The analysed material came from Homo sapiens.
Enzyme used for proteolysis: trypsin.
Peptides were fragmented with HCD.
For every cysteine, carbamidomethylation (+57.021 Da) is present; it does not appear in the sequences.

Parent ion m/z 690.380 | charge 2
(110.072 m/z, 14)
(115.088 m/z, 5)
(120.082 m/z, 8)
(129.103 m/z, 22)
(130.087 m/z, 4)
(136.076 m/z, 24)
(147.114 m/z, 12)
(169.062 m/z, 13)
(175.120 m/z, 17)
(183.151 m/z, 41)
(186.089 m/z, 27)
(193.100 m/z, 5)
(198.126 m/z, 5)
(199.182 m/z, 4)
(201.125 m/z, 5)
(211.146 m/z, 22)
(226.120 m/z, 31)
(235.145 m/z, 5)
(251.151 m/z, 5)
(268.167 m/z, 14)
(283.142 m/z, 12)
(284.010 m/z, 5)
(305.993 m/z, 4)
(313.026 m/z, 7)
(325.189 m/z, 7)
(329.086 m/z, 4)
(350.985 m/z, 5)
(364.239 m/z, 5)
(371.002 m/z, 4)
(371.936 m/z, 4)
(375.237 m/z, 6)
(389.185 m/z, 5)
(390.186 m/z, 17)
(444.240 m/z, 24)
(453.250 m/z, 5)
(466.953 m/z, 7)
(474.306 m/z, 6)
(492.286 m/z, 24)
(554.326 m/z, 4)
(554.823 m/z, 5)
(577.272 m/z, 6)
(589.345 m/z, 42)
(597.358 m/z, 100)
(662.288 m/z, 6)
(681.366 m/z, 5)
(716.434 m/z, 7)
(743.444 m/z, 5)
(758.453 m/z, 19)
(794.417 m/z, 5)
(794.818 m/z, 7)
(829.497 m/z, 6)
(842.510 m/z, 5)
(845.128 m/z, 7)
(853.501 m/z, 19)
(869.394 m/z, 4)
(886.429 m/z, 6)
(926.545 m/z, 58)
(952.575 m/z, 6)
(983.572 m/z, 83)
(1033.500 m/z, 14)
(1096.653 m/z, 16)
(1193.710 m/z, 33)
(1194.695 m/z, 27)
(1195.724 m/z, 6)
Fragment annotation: 175.12 (y1), 375.24 (y3), 474.31 (y4), 758.45 (y7), 829.50 (y8), 926.55 (y9), 983.57 (y10), 492.29 (y10(2+)), 1096.65 (y11), 1193.71 (y12), 597.36 (y12(2+)), 186.09 (b2), 283.14 (b3), 453.25 (b5), 169.06 (b2-NH3), 183.15 (internal PL-CO), 198.13 (internal QP-CO), 201.13 (internal SL), 211.15 (internal PL), 226.12 (internal QP), 268.17 (internal PLG), 325.19 (internal PAGV)
Potential peptides:
1) GQPLGPAGVQVSLR via the M+1 peak [90%]
Mods: none; Chemical formula: C60H103N19O18; Calculated mass: 1377.7728 Da; Share of listed intensity explained: 59%; Bond coverage: 9 of 13; Residues whose order the peaks leave open: G1-Q2, G8-Q10, S12-L13